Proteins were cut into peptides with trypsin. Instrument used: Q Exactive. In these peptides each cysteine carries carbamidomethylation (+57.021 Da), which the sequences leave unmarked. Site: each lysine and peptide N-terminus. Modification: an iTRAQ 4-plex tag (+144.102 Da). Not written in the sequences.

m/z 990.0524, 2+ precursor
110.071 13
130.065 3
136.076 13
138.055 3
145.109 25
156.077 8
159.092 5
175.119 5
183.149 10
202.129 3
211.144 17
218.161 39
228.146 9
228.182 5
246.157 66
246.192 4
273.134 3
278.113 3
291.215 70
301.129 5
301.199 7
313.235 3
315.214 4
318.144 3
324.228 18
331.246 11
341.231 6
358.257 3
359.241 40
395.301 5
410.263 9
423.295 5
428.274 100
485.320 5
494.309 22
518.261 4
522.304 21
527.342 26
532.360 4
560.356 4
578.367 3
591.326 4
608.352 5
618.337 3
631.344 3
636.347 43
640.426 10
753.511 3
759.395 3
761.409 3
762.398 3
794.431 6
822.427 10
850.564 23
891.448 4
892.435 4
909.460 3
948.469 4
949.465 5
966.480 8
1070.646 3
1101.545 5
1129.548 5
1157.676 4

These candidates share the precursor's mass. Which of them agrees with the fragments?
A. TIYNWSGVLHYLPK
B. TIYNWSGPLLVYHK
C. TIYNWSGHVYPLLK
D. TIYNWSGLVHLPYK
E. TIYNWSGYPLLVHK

E
For the b and y ions, the match counts are 10 for A, 12 for B, 10 for C, 10 for D and 16 for E.

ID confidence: 99%
Assigned peaks: 110.071: imm(H), 136.076: imm(Y), 145.109: tag ion, 159.092: imm(W), 183.149: internal PL-CO, 211.144: internal PL, 218.161: a1+, 246.157: b1+, 273.134: internal NW-CO, 278.113: internal YN, 291.215: y1+, 301.129: internal NW, 318.144: internal GYP, 324.228: internal PLL, 331.246: a2+, 341.231: b2-H2O+, 359.241: b2+, 410.263: y2-H2O+, 423.295: internal PLLV, 428.274: y2+, 494.309: a3+, 522.304: b3+, 527.342: y3+, 560.356: internal PLLVH, 608.352: a4+, 618.337: b4-H2O+, 636.347: b4+, 640.426: y4+, 753.511: y5+, 794.431: a5+, 822.427: b5+, 850.564: y6+, 891.448: b6-H2O+, 892.435: b6-NH3+, 909.460: b6+, 948.469: b7-H2O+, 949.465: b7-H2O+ 13C, 966.480: b7+, 1070.646: y8+, 1101.545: a8+, 1129.548: b8+, 1157.676: y9+